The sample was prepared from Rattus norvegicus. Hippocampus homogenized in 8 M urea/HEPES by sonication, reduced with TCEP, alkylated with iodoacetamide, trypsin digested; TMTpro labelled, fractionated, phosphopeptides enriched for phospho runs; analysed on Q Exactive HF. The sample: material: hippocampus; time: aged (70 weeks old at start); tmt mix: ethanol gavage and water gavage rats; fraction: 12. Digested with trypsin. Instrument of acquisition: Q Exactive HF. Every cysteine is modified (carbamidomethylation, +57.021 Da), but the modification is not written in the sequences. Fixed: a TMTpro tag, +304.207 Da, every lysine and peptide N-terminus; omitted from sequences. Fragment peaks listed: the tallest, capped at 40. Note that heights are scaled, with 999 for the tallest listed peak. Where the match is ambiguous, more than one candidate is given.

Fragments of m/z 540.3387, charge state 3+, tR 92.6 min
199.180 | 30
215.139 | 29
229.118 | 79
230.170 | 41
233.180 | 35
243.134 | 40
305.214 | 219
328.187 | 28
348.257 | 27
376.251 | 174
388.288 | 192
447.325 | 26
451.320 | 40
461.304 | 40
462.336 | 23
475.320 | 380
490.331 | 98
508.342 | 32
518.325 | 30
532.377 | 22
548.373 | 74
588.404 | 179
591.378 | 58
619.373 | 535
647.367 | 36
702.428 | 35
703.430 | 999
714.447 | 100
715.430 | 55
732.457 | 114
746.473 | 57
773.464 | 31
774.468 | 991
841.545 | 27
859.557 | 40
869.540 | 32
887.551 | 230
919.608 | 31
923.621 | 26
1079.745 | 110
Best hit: AVLDALLE[Dehydrated]GK 0.90
PTMs: dehydration on E8
Molecular formula: C62[13C]14H129N13[15N]4O20
Calculated monoisotopic mass: 1617.9951 Da
Precursor error: -0.5 ppm
Matched intensity: 83%
Bond coverage: 9 of 9
Precursor neutral mass: 1617.994 Da
Stretches of unproven order: none
Fragment assignments: 229.12 internal-LD, 305.21 intact tag, 328.19 internal-VLD, 348.26 a1, 376.25 b1, 447.33 a2, 451.32 y1, 475.32 b2, 490.33 y2-H2O, 508.34 y2, 588.40 b3, 619.37 y3, 703.43 b4, 714.45 y4-H2O, 715.43 y4-NH3, 732.46 y4, 746.47 a5, 774.47 b5, 859.56 a6, 869.54 b6-H2O, 887.55 b6